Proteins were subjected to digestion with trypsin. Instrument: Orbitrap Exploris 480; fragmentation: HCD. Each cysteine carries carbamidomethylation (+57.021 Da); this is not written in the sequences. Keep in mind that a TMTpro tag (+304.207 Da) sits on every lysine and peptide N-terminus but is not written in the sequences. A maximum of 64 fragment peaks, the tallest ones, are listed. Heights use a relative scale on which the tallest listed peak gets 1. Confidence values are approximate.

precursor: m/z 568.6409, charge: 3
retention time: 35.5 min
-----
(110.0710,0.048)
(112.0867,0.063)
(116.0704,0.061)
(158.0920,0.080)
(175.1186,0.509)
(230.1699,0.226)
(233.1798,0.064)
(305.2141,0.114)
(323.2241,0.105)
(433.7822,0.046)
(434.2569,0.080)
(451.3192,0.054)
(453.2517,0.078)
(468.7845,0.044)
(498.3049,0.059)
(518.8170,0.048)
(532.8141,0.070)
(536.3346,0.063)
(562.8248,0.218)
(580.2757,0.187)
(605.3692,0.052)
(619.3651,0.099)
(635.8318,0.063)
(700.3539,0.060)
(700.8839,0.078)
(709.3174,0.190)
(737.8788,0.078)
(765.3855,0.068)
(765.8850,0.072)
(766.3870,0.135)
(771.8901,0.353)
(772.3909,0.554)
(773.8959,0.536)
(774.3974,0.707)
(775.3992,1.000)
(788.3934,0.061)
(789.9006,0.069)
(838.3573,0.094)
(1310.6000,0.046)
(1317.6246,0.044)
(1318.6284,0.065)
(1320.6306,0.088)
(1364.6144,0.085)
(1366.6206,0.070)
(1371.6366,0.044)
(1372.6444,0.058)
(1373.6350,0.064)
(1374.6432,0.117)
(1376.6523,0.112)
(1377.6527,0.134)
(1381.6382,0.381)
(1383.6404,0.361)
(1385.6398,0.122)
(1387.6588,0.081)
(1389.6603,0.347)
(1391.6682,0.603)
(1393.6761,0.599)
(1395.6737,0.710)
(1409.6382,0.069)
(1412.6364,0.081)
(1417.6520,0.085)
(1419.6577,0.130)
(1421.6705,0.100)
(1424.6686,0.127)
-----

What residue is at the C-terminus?
Arginine, i.e. R.

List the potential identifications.
EKEELM[Dioxidation]ER 0.90

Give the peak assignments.
imm R-NH3 (112.0867), y1-NH3 (158.0920), y1 (175.1186), intact tag (305.2141), b2²⁺ (433.7822), b1 (434.2569), b3²⁺ (498.3049), b4²⁺ (562.8248), y4 (580.2757), b5²⁺ (619.3651), y7²⁺ (635.8318), b6²⁺ (700.8839), y5 (709.3174), y6 (838.3573)

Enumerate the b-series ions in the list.
b1, b2, b3, b4, b5 and b6.

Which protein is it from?
Moesin (MSN, P26038), residues 343 to 350; number of other genes with the same peptide: 1.

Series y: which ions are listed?
y1, y4, y5, y6 and y7.